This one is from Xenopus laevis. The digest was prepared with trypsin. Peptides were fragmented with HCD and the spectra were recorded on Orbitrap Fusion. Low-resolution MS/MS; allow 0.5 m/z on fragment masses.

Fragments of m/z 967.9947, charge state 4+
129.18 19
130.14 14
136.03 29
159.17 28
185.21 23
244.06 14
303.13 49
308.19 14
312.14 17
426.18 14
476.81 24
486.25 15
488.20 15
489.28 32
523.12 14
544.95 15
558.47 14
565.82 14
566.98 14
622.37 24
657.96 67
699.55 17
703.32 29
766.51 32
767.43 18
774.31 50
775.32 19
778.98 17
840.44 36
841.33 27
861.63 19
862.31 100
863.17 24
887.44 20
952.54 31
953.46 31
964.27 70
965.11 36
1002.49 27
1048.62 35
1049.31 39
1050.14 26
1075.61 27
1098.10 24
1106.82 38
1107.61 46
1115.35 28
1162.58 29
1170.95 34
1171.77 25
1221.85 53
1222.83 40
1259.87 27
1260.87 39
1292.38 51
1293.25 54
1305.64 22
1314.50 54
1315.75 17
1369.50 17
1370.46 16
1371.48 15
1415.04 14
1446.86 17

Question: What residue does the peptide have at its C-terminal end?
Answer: Arginine, symbol R.

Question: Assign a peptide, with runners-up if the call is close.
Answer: LQGRDPVWYQALTQGLNEDQGKQLQDIATLADQR
Probability correct: 99%

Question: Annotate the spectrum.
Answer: {"657.96": "b11++", "1314.50": "b11", "1221.85": "y22++", "774.31": "y7", "303.13": "y2", "1106.82": "y20++", "1170.95": "y21++", "489.28": "y4", "766.51": "b7", "952.54": "b8", "136.03": "immonium Y", "703.32": "y6", "1115.35": "b9", "159.17": "immonium W", "1002.49": "y9", "622.37": "b10++ or y11++", "1098.10": "y20-H2O++", "476.81": "b8++", "887.44": "y8", "775.32": "y7 iso1", "767.43": "b7 iso1", "778.98": "y14++", "565.82": "y10++", "558.47": "b9++"}

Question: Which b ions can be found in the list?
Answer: b7, b8, b9 and b11.

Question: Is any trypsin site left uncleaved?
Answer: 2 altogether: after R4 and K22.